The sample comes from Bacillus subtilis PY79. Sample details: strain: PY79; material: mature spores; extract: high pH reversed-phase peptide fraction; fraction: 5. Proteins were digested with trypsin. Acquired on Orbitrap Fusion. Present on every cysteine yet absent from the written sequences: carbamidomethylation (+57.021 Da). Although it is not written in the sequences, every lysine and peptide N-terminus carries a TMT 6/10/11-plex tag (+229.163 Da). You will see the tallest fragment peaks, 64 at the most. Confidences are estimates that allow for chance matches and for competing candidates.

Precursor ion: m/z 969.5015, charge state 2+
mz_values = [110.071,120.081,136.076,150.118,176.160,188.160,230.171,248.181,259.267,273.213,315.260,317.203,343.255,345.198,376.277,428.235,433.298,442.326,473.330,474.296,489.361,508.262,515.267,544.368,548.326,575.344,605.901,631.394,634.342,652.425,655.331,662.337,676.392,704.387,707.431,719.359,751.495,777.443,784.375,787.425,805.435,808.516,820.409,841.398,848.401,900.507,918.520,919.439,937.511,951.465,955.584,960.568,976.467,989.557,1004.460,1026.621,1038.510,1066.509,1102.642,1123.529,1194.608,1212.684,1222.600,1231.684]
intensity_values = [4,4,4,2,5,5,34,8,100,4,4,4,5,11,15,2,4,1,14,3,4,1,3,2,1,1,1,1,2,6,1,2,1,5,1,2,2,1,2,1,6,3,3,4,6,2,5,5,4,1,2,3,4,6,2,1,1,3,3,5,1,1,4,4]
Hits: {"DM[Oxidation]SFGEAFGVYIK": 0.90}
Modified residues: oxidation on M2 | Precursor mass error: -6.5 ppm | Matched intensity: 36% | From protein: Thiol peroxidase (tpx, P80864) | Location: 110-122 | Organism: Bacillus subtilis
Annotated peaks: 376.277 [y1], 489.361 [y2], 652.425 [y3], 751.495 [y4], 808.516 [y5], 955.584 [y6], 1026.621 [y7], 1212.684 [y9], 345.198 [b1], 428.235 [b2-CH4SO], 515.267 [b3-CH4SO], 662.337 [b4-CH4SO], 719.359 [b5-CH4SO], 848.401 [b6-CH4SO], 919.439 [b7-CH4SO], 1066.509 [b8-CH4SO], 1123.529 [b9-CH4SO], 1222.600 [b10-CH4SO], 317.203 [a1], 937.511 [parent-CH4SO++], 120.081 [imm. F], 136.076 [imm. Y], 230.171 [tag ion]
Apparently also in the isolation window: LMTETLALEYAPK, charge 2, m/z 969.55; its peaks: 473.330 [y2], 474.296 [b2], 544.368 [y3], 575.344 [b3], 704.387 [b4], 707.431 [y4], 805.435 [b5], 918.520 [b6], 989.557 [b7], 1102.642 [b8], 1231.684 [b9]